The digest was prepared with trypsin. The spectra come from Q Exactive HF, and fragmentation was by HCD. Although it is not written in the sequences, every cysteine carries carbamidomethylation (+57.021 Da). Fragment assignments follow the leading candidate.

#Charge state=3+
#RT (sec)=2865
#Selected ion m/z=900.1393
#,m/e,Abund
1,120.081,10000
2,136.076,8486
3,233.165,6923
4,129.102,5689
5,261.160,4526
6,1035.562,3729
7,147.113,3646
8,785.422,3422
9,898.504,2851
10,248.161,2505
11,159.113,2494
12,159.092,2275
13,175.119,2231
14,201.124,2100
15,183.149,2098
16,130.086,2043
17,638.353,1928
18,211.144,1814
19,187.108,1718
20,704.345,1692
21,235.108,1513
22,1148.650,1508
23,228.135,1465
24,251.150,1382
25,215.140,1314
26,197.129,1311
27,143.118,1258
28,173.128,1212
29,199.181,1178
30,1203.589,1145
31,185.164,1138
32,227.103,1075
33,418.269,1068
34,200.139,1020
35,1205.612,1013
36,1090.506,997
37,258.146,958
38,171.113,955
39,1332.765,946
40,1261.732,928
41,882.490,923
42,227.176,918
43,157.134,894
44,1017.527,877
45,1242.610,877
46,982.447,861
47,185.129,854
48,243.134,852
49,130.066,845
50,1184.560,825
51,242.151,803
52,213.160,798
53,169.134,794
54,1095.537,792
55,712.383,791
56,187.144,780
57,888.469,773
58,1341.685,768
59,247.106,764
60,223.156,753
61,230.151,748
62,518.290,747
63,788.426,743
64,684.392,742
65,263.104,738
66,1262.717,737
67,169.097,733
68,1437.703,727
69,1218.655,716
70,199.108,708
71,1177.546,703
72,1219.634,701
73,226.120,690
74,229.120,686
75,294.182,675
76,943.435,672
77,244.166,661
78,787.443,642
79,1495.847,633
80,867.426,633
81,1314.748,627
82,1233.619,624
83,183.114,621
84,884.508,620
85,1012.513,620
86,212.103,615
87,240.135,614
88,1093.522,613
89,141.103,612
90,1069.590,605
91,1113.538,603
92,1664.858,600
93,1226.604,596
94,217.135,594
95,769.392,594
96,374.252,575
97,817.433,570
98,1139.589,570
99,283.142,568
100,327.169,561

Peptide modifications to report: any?
Yes. On the peptide: oxidation on M11.

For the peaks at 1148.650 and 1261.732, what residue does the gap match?
The observed gap, 113.082, agrees with the residue mass of leucine or isoleucine (L/I), 113.084.

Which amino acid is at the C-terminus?
The residue is lysine (K).

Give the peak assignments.
Imm-F at 120.081; y(1)-H2O at 129.102; y(1)-NH3 at 130.086; Imm-Y at 136.076; internal GL-CO at 143.118; y(1) at 147.113; internal AL-CO at 157.134; internal GL at 171.113; internal AL at 185.129; internal LT-CO at 187.144; internal LT-H2O at 197.129; internal IL-CO at 199.181; y(4)-NH3++ at 201.124; internal LT at 215.140; internal LH-CO at 223.156; internal IL at 227.176; y(2)-H2O at 230.151; a(2) at 233.165; internal YA at 235.108; internal LSG-H2O at 240.135; y(2) at 248.161; internal LH at 251.150; internal LSG at 258.146; b(2) at 261.160; y(4) at 418.269; b(5) at 518.290; y(6) at 638.353; b(7) at 712.383; b(8) at 769.392; y(7) at 785.422; y(8) at 898.504; y(9) at 1035.562; b(11) at 1090.506; b(12)-CH4SO at 1139.589; y(10) at 1148.650; b(12) at 1203.589; y(23)++ at 1219.634; y(11) at 1261.732; y(12)-H2O at 1314.748; y(12) at 1332.765; b(14) at 1437.703; y(13) at 1495.847

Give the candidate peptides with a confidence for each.
FILSGGHGSSM(ox)LYALLHLFGYGLTK (firm, 99%)

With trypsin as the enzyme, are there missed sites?
No site was missed.

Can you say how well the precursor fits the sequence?
From the calculated m/z, 900.1402, an error of -1.0 ppm follows.

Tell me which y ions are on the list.
y1, y2, y4, y6, y7, y8, y9, y10, y11, y12, y13 and y23.